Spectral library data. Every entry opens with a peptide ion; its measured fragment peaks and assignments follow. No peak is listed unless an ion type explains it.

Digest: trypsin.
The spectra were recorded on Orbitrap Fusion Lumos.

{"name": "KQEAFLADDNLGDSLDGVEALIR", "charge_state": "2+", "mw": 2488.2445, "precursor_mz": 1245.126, "mzs": [175.119,329.144,457.241,472.324,604.303,717.392,757.456,1072.593,1357.729,1471.769,1586.810,1701.813,1772.855,1885.948], "intensities": [28,11,12,22,19,19,100,55,13,24,27,29,31,14], "ion": ["y(1)+","int. QEA","b(4)+","y(4)+","b(5)+","b(6)+","y(7)+","y(10)+","y(13)+","y(14)+","y(15)+","y(16)+","y(17)+","y(18)+"]}
Conf.: 99%

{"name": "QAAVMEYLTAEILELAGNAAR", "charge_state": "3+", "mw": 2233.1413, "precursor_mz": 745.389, "mzs": [175.118,185.129,197.128,200.102,201.086,215.139,243.134,246.154,271.140,353.180,488.257,559.295,672.376,801.419,914.503,989.479,1027.591,1189.560,1207.566], "intensities": [38,12,12,15,19,16,21,14,18,21,100,89,73,84,57,22,21,23,24], "ion": ["y(1)+","int. LA","int. LT-H2O","b(2)+","int. AE","int. LT","int. EI","y(2)+","b(3)+","b(4)-NH3+","y(5)+","y(6)+","y(7)+","y(8)+","y(9)+","b(9)-H2O+","y(10)+","b(11)-H2O+","b(11)+"]}
Conf.: 99%

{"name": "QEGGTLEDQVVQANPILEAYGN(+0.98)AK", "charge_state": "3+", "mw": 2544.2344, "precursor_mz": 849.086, "mzs": [218.150,244.093,390.199,456.172,553.262,586.285,624.299,715.321,753.343,812.349,830.359,866.425,940.400,958.410,1039.473,1057.477,1076.559,1190.601,1261.640], "intensities": [30,22,25,29,36,21,47,15,34,18,17,59,28,35,22,25,100,27,18], "ion": ["y(2)+","int. EGG","y(4)+","b(5)-NH3+","y(5)+","b(6)+","y(6)+","b(7)+","y(7)+","b(8)-H2O+","b(8)+","y(8)+","b(9)-H2O+","b(9)+","b(10)-H2O+","b(10)+","y(10)+","y(11)+","y(12)+"]}
Conf.: 98%